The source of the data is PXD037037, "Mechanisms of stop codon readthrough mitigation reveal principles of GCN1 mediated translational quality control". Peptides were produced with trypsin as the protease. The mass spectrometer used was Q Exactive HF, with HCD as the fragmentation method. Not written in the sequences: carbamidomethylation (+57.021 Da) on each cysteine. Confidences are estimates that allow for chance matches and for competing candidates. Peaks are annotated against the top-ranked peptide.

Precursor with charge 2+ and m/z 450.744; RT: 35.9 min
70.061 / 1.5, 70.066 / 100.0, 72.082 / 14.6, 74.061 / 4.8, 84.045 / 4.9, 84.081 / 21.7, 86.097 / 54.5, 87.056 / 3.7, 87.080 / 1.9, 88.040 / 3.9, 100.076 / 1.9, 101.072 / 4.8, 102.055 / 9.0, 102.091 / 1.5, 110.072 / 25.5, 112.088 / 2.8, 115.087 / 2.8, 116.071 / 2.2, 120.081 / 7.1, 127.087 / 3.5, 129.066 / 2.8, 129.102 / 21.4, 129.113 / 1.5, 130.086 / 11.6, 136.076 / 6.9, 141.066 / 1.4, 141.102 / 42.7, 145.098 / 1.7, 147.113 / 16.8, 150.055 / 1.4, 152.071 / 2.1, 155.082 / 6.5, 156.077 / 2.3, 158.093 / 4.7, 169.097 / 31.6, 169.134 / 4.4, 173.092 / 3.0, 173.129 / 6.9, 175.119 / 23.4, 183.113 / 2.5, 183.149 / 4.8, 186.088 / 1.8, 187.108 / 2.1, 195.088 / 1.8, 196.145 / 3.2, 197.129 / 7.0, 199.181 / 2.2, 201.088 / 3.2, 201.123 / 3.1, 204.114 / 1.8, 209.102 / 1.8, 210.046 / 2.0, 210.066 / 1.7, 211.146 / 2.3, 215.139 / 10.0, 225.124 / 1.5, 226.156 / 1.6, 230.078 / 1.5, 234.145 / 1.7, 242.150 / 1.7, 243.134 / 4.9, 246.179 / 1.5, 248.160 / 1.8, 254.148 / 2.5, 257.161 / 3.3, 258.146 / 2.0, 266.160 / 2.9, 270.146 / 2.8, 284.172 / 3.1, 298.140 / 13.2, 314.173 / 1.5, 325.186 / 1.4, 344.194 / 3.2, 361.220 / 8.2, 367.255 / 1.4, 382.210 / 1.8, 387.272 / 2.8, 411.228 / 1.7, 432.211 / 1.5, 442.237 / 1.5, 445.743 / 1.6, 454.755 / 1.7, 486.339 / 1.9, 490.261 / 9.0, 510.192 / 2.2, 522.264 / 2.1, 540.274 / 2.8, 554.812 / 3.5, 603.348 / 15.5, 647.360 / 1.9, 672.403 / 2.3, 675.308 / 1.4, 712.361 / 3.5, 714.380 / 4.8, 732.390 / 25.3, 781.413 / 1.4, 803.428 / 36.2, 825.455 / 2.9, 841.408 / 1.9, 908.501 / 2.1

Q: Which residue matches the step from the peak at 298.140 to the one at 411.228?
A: That is a gap of 113.088, so it matches leucine or isoleucine (L/I) (residue mass 113.084).

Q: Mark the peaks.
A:
m/z 70.066: immonium P
m/z 72.082: immonium V
m/z 84.045: immonium E-H2O
m/z 86.097: immonium L/I
m/z 102.055: immonium E
m/z 112.088: immonium R-NH3
m/z 129.113: immonium R
m/z 141.102: a2
m/z 158.093: y1-NH3
m/z 169.097: b2
m/z 173.092: AE-CO internal
m/z 175.119: y1
m/z 187.108: SV internal
m/z 201.088: AE internal
m/z 215.139: EL-CO internal
m/z 225.124: EL-H2O internal
m/z 243.134: EL internal
m/z 257.161: y2-NH3
m/z 270.146: a3
m/z 298.140: b3
m/z 314.173: AEL internal
m/z 344.194: y3-NH3
m/z 361.220: y3
m/z 411.228: b4
m/z 490.261: y4
m/z 603.348: y5
m/z 714.380: y6-H2O
m/z 732.390: y6
m/z 803.428: y7

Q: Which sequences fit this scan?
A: PAELESVR (confidence 99%)

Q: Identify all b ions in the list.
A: b2, b3 and b4.

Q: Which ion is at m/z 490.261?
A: m/z 490.261 = y4; the last 4 residues (ESVR), charge 1+.

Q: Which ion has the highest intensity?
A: Ion immonium P is the peak at m/z 70.066: the immonium ion of proline.